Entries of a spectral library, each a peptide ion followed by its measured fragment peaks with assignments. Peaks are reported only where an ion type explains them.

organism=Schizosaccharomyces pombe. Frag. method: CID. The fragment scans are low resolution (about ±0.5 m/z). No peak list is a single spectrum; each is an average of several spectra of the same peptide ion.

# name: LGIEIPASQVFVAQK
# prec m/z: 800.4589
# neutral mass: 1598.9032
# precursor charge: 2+
m/z & RelativeIntensity & assignment \\
346.30 & 3.3 & y3 \\
395.30 & 4.9 & b4-H2O \\
413.30 & 8.0 & b4 \\
445.30 & 2.3 & y4 \\
498.30 & 7.7 & a5 \\
508.40 & 2.3 & b5-H2O \\
526.40 & 11.4 & b5 \\
527.30 & 2.2 & b5 13C \\
592.40 & 4.3 & y5 \\
691.30 & 2.0 & y6 \\
694.40 & 2.4 & b7 \\
791.50 & 3.7 & prec-H2O^2 \\
906.50 & 2.9 & y8 \\
977.60 & 2.4 & y9 \\
1008.50 & 2.4 & b10 \\
1074.60 & 100.0 & y10 \\
1075.60 & 28.2 & y10 13C \\
1155.60 & 2.7 & b11 \\
1187.60 & 7.2 & y11 \\
1254.60 & 3.9 & b12 \\
1255.70 & 3.8 & b12 13C \\
1316.70 & 2.1 & y12 \\
Confidence: almost certain

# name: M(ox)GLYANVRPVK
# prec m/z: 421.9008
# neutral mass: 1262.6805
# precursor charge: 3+
m/z & RelativeIntensity & assignment \\
205.00 & 4.9 & b2 \\
318.20 & 8.9 & b3 \\
356.90 & 9.2 & y6^2 \\
392.50 & 25.3 & y7^2 \\
461.20 & 8.3 & b8^2 \\
473.90 & 100.0 & y8^2 \\
499.40 & 3.0 & y4 \\
530.50 & 21.1 & y9^2 \\
559.00 & 33.5 & y10^2 \\
Confidence: almost certain

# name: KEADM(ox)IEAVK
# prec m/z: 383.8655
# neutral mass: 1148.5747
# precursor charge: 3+
m/z & RelativeIntensity & assignment \\
129.20 & 7.3 & y1-H2O \\
147.10 & 16.6 & y1 \\
246.20 & 7.0 & y2 \\
280.20 & 14.4 & y5^2 \\
287.20 & 9.9 & b5-H2O^2 \\
296.20 & 68.7 & b5^2 \\
317.20 & 38.0 & y3 \\
343.70 & 17.7 & b6-H2O^2 \\
352.70 & 35.8 & b6^2 \\
417.30 & 23.2 & b7^2 \\
428.30 & 8.1 & y4-H2O \\
444.10 & 21.6 & b4 \\
446.20 & 100.0 & y4 \\
447.40 & 11.0 & y4 13C \\
452.90 & 11.3 & b8^2 \\
502.40 & 17.7 & b9^2 or y9-H2O^2 \\
559.30 & 54.3 & y5 \\
560.30 & 11.2 & y5 13C \\
591.30 & 52.1 & b5 \\
592.30 & 7.8 & b5 13C \\
704.40 & 9.1 & b6 \\
Confidence: almost certain